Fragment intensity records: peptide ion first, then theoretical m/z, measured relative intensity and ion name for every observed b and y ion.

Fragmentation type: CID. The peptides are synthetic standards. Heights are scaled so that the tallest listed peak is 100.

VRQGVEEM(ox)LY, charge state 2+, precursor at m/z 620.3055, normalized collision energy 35
1058.530   6% <b9>
984.434   7% <y8>
945.446   18% <b8>
856.376   1% <y7>
799.354   3% <y6>
798.410   7% <b7>
700.286   5% <y5>
669.368   12% <b6>
571.243   4% <y4>
570.771   1% <y9++>
540.325   17% <b5>
529.769   100% <b9++>
473.227   29% <b8++>
442.201   6% <y3>
441.257   3% <b4>
384.235   2% <b3>
295.165   8% <y2>
256.177   4% <b2>
182.081   2% <y1>

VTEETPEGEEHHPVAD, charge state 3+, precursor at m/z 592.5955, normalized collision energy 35
838.855   34% <y15++>
821.871   2% <b15++>
804.363   1% <y7>
788.332   100% <y14++>
786.352   5% <b7>
723.810   9% <y13++>
688.292   2% <b12++>
659.289   6% <y12++>
608.765   5% <y11++>
560.256   3% <b5>
560.239   6% <y10++>
495.717   1% <y9++>
459.209   1% <b4>
401.203   2% <y4>
201.123   5% <b2>

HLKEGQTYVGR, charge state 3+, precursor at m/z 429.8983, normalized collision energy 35
909.442   8% <y8>
780.400   4% <y7>
693.368   8% <b6>
595.320   69% <y5>
575.814   62% <y10++>
565.309   8% <b5>
557.288   27% <b10++>
528.777   8% <b9++>
519.272   100% <y9++>
508.288   4% <b4>
494.272   92% <y4>
479.243   8% <b8++>
397.711   15% <b7++>
379.245   15% <b3>
347.188   8% <b6++>
331.209   81% <y3>
283.158   8% <b5++>
251.150   38% <b2>
247.640   4% <y4++>
232.140   27% <y2>
175.119   23% <y1>

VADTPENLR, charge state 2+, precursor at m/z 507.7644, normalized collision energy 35
915.453   2% <y8>
844.416   13% <y7>
840.410   20% <b8>
729.389   26% <y6>
727.326   89% <b7>
628.341   21% <y5>
613.283   5% <b6>
484.240   5% <b5>
458.230   10% <y8++>
422.712   5% <y7++>
402.246   10% <y3>
387.187   13% <b4>
365.198   3% <y6++>
314.674   3% <y5++>
288.203   100% <y2>
286.140   10% <b3>
175.119   20% <y1>
171.113   5% <b2>

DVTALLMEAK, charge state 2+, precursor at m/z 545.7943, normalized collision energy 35
944.476   8% <b9>
876.486   100% <y8>
873.439   9% <b8>
775.438   26% <y7>
744.396   24% <b7>
704.401   38% <y6>
613.356   35% <b6>
591.317   43% <y5>
500.271   32% <b5>
488.281   5% <y9++>
478.233   43% <y4>
438.747   14% <y8++>
388.223   3% <y7++>
387.187   9% <b4>
347.193   20% <y3>
316.150   9% <b3>
296.162   3% <y5++>
218.150   4% <y2>
215.103   18% <b2>

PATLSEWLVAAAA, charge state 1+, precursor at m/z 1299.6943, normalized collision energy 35
1210.647   100% <b12>
1139.609   75% <b11>
1131.604   1% <y11>
1068.572   49% <b10>
997.535   45% <b9>
898.467   17% <b8>
785.383   7% <b7>
599.304   2% <b6>

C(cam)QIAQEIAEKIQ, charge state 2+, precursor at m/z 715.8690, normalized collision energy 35
1284.662   69% <b11>
1171.578   35% <b10>
1142.642   25% <y10>
1043.483   79% <b9>
1029.557   51% <y9>
958.520   26% <y8>
914.440   30% <b8>
843.403   47% <b7>
830.462   27% <y7>
730.319   15% <b6>
701.419   30% <y6>
642.834   100% <b11++>
635.854   1% <y11++>
601.276   13% <b5>
588.335   73% <y5>
586.292   47% <b10++>
571.824   6% <y10++>
517.298   37% <y4>
473.218   13% <b4>
402.181   28% <b3>
388.255   45% <y3>
289.096   19% <b2>
260.160   15% <y2>

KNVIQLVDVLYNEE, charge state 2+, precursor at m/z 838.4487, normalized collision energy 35
1528.837   3% <b13>
1433.752   2% <y12>
1399.794   13% <b12>
1334.684   4% <y11>
1285.751   40% <b11>
1221.600   17% <y10>
1122.688   65% <b10>
1093.541   15% <y9>
1009.604   79% <b9>
980.457   14% <y8>
910.536   15% <b8>
881.389   41% <y7>
795.509   100% <b7>
766.362   16% <y6>
764.922   47% <b13++>
700.401   9% <b12++>
696.440   18% <b6>
667.293   45% <y5>
643.379   5% <b11++>
583.356   13% <b5>
561.848   1% <b10++>
554.209   29% <y4>
505.306   1% <b9++>
455.771   3% <b8++>
455.298   11% <b4>
398.258   1% <b7++>
391.146   17% <y3>
342.214   3% <b3>
277.103   3% <y2>

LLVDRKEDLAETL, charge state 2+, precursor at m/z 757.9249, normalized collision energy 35
1288.674   2% <y11>
1282.700   9% <b11>
1189.606   2% <y10>
1153.658   21% <b10>
1082.620   23% <b9>
1074.579   14% <y9>
969.536   36% <b8>
918.478   2% <y8>
854.509   75% <b7>
790.383   78% <y7>
725.467   50% <b6>
701.383   23% <y12++>
692.378   51% <b12++>
661.340   100% <y6>
644.841   13% <y11++>
641.854   63% <b11++>
597.372   10% <b5>
595.307   14% <y10++>
577.332   15% <b10++>
546.313   7% <y5>
541.814   3% <b9++>
537.793   8% <y9++>
485.272   3% <b8++>
441.271   7% <b4>
363.237   2% <b6++>
362.192   2% <y3>
326.244   5% <b3>
233.150   3% <y2>
227.175   4% <b2>

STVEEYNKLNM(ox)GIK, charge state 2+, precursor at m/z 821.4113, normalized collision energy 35
1495.710   22% <b13>
1354.667   22% <y11>
1225.625   44% <y10>
1178.569   22% <b10>
1096.582   78% <y9>
1064.526   44% <b9>
951.442   22% <b8>
933.519   67% <y8>
777.895   11% <y13++>
727.371   44% <y12++>
691.381   100% <y6>
677.837   56% <y11++>
613.316   44% <y10++>
578.297   56% <y5>
546.241   22% <b5>
476.225   11% <b8++>
464.254   22% <y4>
417.198   11% <b4>